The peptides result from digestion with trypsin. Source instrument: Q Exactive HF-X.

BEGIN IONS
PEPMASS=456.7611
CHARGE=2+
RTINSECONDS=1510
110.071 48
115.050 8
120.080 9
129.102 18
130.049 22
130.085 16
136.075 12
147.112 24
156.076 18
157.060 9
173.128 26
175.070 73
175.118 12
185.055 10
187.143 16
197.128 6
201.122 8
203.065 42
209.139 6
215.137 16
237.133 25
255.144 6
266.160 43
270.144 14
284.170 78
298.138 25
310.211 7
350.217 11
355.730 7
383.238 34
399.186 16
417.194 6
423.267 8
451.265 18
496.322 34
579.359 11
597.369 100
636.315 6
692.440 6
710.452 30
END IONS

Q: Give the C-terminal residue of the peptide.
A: Residue: lysine (K).

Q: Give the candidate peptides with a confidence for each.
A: DSLTIVHK
How sure: 0.99

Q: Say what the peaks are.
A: y1 = 147.112, y2 = 284.170, y3 = 383.238, y4 = 496.322, y5 = 597.369, y6 = 710.452, y6++ = 355.730, b2 = 203.065, b4 = 417.194, y1-H2O = 129.102, y1-NH3 = 130.085, y2-H2O = 266.160, y5-H2O = 579.359, y6-H2O = 692.440, b2-H2O = 185.055, b3-H2O = 298.138, b4-H2O = 399.186, a2 = 175.070, internal SL-CO = 173.128, internal LT-CO = 187.143, internal LT-H2O = 197.128, internal SL = 201.122, internal VH-CO = 209.139, internal LT = 215.137, internal VH = 237.133, internal IVH = 350.217, internal TIVH = 451.265, imm. H = 110.071

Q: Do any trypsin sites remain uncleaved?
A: The peptide contains none.

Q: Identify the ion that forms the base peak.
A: That's y5 at m/z 597.369, in other words the last 5 residues (TIVHK), charge 1+.

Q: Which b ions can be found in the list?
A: b2 and b4.

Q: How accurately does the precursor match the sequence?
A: 0.0 ppm, based on a calculated m/z of 456.7611.